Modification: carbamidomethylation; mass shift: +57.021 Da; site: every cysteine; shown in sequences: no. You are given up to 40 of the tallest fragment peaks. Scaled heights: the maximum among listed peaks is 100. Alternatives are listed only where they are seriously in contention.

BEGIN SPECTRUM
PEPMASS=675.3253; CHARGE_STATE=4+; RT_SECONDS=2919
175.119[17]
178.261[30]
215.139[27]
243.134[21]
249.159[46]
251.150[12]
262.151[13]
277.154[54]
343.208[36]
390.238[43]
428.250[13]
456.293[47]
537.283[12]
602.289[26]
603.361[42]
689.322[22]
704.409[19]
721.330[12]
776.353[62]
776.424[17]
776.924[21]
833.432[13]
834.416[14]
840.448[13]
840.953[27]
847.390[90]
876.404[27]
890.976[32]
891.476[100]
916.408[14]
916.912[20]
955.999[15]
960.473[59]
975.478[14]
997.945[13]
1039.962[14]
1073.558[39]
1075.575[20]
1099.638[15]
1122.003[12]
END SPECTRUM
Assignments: y_1 +R at 175.119, y_3 +AP at 343.208, y_4 +I at 456.293, y_5 +F at 603.361, y_6 +T at 704.409, b_16++ at 916.408, b_17++ +Y at 997.945, b_19++ +TF at 1122.003, b_18-NH3++ at 1039.962, b_16++ isotope at 916.912
Possible sequences:
1. MKDSETLKPDHFEESGYTFIAPR | 0.90
PTMs: none; Molecular formula: C120H180N30O39S; Monoisotopic mass: 2697.2745 Da; Precursor mass error: -0.9 ppm; Bond coverage: 6 of 22; From protein: Calcium voltage-gated channel auxiliary subunit alpha2delta 1 (CACNA2D1, A0A096NS34); Residues: 613-635; Order not fixed by the main ion series: M1-G16, A21-P22

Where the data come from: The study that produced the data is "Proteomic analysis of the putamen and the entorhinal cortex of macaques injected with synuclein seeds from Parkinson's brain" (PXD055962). Sample details: organism: Papio (baboon). Enzymatic digestion was performed using trypsin. Tandem mass spectra were obtained on Orbitrap Fusion Lumos by means of HCD fragmentation.